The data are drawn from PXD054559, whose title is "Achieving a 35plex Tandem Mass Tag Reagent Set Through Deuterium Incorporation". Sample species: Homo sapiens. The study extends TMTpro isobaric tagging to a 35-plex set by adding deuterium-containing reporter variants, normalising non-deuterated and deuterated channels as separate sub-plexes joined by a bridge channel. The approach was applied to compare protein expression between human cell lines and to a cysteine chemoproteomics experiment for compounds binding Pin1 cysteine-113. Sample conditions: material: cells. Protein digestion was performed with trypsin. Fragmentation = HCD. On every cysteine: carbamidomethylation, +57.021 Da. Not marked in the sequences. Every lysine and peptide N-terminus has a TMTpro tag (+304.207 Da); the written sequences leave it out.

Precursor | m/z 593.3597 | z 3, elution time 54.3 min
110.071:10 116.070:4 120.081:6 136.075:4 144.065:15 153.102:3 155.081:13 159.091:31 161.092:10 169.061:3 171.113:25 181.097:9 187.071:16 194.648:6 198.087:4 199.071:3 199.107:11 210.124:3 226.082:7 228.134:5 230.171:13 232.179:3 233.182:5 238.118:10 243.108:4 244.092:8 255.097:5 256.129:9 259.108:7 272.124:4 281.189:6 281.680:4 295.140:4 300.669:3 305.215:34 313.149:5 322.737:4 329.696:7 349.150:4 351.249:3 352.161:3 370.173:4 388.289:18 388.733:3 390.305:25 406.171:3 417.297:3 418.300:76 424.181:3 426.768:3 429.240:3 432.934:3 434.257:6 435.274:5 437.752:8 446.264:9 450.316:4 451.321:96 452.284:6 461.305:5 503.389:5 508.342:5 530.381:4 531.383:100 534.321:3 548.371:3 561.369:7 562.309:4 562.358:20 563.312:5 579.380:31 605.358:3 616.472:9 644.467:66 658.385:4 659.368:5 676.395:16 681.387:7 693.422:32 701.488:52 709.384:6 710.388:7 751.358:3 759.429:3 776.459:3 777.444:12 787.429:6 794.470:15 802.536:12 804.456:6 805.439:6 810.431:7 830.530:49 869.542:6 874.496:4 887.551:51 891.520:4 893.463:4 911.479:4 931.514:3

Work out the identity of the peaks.
* 531.383 = b2
* 451.321 = y1
* 418.300 = b1
* 644.467 = b3
* 701.488 = b4
* 887.551 = b6
* 830.530 = b5
* 305.215 = whole tag
* 693.422 = y3
* 579.380 = y2
* 171.113 = int(LG)
* 390.305 = a1
* 676.395 = y3-NH3
* 187.071 = int(GE)
* 794.470 = y4
* 155.081 = int(GP)
* 802.536 = a5
* 777.444 = y4-NH3
* 199.107 = int(PT)
* 238.118 = int(GPT-H2O)
* 256.129 = int(GPT)
* 181.097 = int(PT-H2O)
* 616.472 = a3
* 446.264 = y5²⁺
* 244.092 = int(GEG)
* 437.752 = y5-NH3²⁺
* 226.082 = int(GEG-H2O)
* 561.369 = y2-H2O
* 869.542 = b6-H2O
* 503.389 = a2
* 313.149 = int(PTN)
* 243.108 = int(NQ)
* 874.496 = y5-NH3
* 370.173 = int(GPTN)
* 295.140 = int(PTN-H2O)
* 891.520 = y5
* 281.680 = y2-NH3²⁺
* 388.733 = y4-H2O²⁺
* 776.459 = y4-H2O
* 169.061 = int(GE-H2O)
* 931.514 = y6-NH3

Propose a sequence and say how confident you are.
* ILLGEGPTNQK: 99%

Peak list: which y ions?
y1, y2, y3, y4 and y5.

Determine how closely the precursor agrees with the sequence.
That is an error of -1.2 ppm, since the calculated m/z is 593.3604.

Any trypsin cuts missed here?
No missed cleavages.

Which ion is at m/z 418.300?
Assignment for m/z 418.300: b1, i.e. the first residue (I), charge 1+.